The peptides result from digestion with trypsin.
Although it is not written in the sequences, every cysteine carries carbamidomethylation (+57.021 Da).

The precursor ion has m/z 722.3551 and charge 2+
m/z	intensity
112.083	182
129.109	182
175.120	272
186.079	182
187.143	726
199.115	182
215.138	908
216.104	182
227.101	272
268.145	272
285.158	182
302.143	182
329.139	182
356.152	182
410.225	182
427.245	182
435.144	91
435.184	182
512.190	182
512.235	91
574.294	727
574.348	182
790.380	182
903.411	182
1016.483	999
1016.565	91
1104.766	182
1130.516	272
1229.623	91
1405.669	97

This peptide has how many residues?
It has 13 residues.

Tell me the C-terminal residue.
It is arginine (R).

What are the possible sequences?
TLVNPETDSPTNR
ID confidence: secure, 99%

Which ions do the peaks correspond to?
175.120,y1
187.143,a2
215.138,b2
227.101,internal PE
410.225,b4-H2O
574.294,y5
790.380,y7
1016.483,y9
1130.516,y10
1229.623,y11

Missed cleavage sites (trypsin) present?
No, none.

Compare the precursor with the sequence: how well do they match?
m/z (calc) = 722.3573; error = -3.1 ppm.

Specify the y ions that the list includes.
y1, y5, y7, y9, y10 and y11.